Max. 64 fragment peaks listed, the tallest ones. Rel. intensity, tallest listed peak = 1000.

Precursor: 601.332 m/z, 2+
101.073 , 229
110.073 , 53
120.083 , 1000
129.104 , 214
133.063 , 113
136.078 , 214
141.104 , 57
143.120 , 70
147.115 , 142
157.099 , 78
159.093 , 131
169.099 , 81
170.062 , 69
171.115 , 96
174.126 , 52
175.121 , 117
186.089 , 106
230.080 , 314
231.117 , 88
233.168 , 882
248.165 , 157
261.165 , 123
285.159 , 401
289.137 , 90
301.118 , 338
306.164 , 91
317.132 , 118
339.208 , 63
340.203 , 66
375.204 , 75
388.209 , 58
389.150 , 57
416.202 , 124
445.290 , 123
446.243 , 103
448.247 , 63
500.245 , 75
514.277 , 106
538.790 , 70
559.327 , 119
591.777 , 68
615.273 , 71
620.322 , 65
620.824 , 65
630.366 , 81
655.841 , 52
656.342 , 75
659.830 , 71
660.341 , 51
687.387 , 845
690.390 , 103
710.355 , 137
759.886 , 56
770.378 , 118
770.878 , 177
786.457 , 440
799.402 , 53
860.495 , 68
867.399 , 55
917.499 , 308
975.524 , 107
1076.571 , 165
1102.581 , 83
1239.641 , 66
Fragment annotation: 101.07 = imm Q, 129.10 = a(2), 157.10 = b(2), 175.12 = y(1), 285.16 = b(3), 317.13 = internal-GQM, 375.20 = y(3), 388.21 = a(4), 416.20 = b(4), 446.24 = y(4), 514.28 = y(10)-H2O 2+, 559.33 = y(5), 630.37 = y(6), 687.39 = y(7), 786.46 = y(8), 917.50 = y(9), 1102.58 = y(11)
Sequences that fit:
- VGQMVGALAAER, probability 99%
Modified residues: none | Elemental formula: C50H88N16O16S | Measured neutral mass: 1200.649 Da

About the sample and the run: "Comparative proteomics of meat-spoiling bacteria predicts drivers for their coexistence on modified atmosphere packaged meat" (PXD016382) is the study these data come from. The sample: material: bacterial cells; medium: meat simulation medium; time: exponential growth phase. The enzyme used for digestion was trypsin. Instrument used: Q Exactive HF-X. Fragmentation used: HCD.